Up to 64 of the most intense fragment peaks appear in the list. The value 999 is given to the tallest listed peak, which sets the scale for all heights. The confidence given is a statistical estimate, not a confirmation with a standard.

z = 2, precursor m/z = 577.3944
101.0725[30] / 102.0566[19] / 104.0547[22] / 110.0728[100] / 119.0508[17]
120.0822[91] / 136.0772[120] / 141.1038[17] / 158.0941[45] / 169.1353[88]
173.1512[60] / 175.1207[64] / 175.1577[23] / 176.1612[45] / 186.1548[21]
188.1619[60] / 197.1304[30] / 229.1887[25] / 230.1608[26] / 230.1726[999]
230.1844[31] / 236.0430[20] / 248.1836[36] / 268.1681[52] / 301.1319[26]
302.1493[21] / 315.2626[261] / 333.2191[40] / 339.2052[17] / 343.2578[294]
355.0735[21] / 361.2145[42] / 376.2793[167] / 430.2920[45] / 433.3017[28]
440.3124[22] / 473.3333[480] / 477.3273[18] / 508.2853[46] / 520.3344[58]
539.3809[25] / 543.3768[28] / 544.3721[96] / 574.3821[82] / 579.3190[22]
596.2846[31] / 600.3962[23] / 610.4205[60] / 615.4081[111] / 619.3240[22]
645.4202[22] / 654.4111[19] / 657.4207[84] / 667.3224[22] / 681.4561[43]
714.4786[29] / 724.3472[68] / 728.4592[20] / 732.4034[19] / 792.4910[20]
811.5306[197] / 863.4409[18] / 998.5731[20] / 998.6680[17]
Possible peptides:
  (+229.16)-LPVAAPK(+229.16) (99%)
Monoisotopic mass: 1152.7636 Da
Error: +9.2 ppm
Cleavages seen: 6 of 6
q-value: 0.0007
Protein: Titin (Ttn, A2ASS6)
Order not shown by the fragments: none
Ion assignments: 230.1726 -> intact tag, 473.3333 -> y2, 343.2578 -> b1, 315.2626 -> a1, 811.5306 -> y6, 376.2793 -> y1, 615.4081 -> y4, 544.3721 -> y3, 610.4205 -> b4, 268.1681 -> internal PVA, 681.4561 -> b5, 714.4786 -> y5, 539.3809 -> b3, 440.3124 -> b2, 339.2052 -> internal PVAA

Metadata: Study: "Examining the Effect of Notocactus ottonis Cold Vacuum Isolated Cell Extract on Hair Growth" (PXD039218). Experimental condition: organism: Mus musculus; material: skin; treatment: vehicle (propylene glycol, ethanol, water); time: 1 week; fraction: 4. For digestion, trypsin was used. Fragmentation: HCD; instrument: Q Exactive.